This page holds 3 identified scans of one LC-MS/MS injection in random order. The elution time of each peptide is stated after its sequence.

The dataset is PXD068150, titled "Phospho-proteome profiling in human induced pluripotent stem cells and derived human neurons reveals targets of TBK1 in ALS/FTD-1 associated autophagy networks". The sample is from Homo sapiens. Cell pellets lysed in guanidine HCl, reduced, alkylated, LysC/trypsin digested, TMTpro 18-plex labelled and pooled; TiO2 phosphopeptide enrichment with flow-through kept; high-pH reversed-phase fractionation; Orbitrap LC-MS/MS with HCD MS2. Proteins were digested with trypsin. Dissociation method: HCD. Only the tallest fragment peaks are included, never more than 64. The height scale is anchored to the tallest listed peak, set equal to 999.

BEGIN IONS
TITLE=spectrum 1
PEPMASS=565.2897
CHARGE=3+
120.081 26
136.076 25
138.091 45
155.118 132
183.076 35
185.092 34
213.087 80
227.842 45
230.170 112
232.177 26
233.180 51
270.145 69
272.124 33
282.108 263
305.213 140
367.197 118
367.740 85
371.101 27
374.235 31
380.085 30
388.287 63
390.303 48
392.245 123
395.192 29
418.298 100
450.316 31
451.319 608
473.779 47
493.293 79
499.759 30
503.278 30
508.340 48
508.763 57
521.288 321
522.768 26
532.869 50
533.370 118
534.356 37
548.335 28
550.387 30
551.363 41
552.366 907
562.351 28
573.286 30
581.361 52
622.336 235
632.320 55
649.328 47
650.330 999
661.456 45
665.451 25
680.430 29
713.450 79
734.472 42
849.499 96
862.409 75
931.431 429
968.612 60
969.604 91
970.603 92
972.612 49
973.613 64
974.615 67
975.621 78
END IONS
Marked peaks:
451.319  y(1) +K[+304.2071]
552.366  y(2) +T
665.451  y(3) +I
522.768  y(6)^2+ +PDS[+79.9663]
392.245  b(1) +[+304.2071]-S
521.288  b(2) +E
650.330  b(3) +E
862.409  b(5) +PD
534.356  y(2)-18
734.472  y(4)-98
367.740  y(4)-98^2+
849.499  y(5)-98
473.779  y(6)-98^2+
503.278  b(2)-18
632.320  b(3)-18
931.431  b(6)-98
493.293  a(2)
622.336  a(3)
185.092  int. PD-28
213.087  int. PD
380.085  int. PDS[+79.9663]
305.213  intact tag
Peptide: [+304.2071]-SEEPDS[+79.9663]ITK[+304.2071]
Estimated probability: 99%
tR = 123.1 min

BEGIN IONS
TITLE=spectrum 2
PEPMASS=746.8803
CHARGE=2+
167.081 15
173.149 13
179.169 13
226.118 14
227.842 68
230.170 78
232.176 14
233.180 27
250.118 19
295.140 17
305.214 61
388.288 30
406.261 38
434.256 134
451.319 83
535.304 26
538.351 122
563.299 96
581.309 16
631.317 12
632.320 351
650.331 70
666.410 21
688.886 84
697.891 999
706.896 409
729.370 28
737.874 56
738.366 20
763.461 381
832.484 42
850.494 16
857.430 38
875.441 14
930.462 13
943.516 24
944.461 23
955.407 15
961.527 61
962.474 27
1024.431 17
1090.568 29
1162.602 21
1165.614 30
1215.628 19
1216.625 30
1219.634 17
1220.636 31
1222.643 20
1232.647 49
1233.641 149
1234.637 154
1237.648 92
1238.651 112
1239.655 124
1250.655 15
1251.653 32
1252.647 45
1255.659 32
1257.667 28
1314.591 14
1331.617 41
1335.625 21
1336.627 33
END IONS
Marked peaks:
451.319  y(1) +K[+304.2071]
538.351  y(2) +S
666.410  y(3) +Q
763.461  y(4) +P
930.462  y(5) +S[+79.9663]
434.256  b(1) +[+304.2071]-E
563.299  b(2) +E
955.407  b(5) +S[+79.9663]PQ
832.484  y(5)-98
961.527  y(6)-98
632.320  b(3)-98
729.370  b(4)-98
857.430  b(5)-98
944.461  b(6)-98
1024.431  b(6)-18
406.261  a(1)
535.304  a(2)
697.891  precursor-98^2+
737.874  precursor-18^2+
738.366  precursor-17^2+
226.118  int. PQ
305.214  intact tag
Peptide: [+304.2071]-EES[+79.9663]PQSK[+304.2071]
Estimated probability: 99%
tR = 94.6 min

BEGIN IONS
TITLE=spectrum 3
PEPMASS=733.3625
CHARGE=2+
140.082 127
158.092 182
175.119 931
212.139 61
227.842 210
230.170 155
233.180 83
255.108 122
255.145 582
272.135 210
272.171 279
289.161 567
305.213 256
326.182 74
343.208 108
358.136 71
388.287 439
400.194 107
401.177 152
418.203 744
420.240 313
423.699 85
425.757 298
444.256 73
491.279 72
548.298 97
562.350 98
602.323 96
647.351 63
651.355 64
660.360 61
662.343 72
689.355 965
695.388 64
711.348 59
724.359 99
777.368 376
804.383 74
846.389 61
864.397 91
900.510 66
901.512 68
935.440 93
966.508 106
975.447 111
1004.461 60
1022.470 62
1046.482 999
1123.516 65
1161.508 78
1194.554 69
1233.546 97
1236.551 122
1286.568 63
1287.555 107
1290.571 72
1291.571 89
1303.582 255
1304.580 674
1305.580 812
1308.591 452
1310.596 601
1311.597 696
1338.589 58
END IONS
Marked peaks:
175.119  y(1) +R
272.171  y(2) +P
343.208  y(3) +A
444.256  y(4) +T
602.323  y(6) +AS
689.355  y(7) +S
804.383  y(8) +D
975.447  y(10) +GN
1046.482  y(11) +A
420.240  b(1) +[+304.2071]-D
491.279  b(2) +A
548.298  b(3) +G
662.343  b(4) +N
777.368  b(5) +D
864.397  b(6) +S
935.440  b(7) +A
1022.470  b(8) +S
1123.516  b(9) +T
1194.554  b(10) +A
158.092  y(1)-17
255.145  y(2)-17
326.182  y(3)-17
846.389  b(6)-18
1004.461  b(8)-18
724.359  precursor-18^2+
358.136  int. AGND
305.213  intact tag
Peptide: [+304.2071]-DAGNDSASTAPR
Estimated probability: 99%
tR = 70.3 min